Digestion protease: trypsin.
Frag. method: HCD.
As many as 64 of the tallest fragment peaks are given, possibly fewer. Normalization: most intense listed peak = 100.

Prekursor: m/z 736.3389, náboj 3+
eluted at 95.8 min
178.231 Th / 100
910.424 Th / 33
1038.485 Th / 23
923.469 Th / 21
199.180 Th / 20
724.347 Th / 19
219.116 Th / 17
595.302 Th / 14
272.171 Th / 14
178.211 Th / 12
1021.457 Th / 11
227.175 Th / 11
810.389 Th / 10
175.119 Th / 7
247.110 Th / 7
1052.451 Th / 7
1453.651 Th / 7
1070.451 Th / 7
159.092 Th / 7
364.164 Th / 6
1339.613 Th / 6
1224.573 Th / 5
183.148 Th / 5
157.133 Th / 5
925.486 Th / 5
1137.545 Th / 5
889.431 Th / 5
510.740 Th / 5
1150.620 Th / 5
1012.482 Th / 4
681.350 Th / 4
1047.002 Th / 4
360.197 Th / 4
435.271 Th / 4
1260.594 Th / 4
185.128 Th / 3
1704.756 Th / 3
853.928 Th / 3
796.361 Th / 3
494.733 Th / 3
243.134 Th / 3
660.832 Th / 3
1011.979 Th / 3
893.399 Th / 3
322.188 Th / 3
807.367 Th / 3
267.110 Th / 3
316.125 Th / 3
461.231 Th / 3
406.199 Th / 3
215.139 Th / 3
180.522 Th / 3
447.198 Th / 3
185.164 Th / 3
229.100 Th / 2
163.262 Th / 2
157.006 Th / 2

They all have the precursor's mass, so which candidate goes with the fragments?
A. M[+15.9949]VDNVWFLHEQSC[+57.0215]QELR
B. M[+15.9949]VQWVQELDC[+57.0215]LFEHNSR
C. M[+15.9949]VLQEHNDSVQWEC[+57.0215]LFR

The peptide is M[+15.9949]VLQEHNDSVQWEC[+57.0215]LFR (C). b and y ions matched to peaks: 2 for A, 2 for B and 14 for C.

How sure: 99%
What each peak is: 159.092 -> immonium W, 175.119 -> y1, 219.116 -> a2, 229.100 -> b2-H2O, 247.110 -> b2, 267.110 -> int(EH), 322.188 -> y2, 360.197 -> b3, 435.271 -> y3, 447.198 -> y6-NH3++, 510.740 -> y7-H2O++, 595.302 -> y4, 724.347 -> y5, 893.399 -> y6-NH3, 910.424 -> y6, 1021.457 -> y7-NH3, 1038.485 -> y7, 1052.451 -> b9-H2O, 1070.451 -> b9, 1137.545 -> y8, 1224.573 -> y9, 1339.613 -> y10, 1453.651 -> y11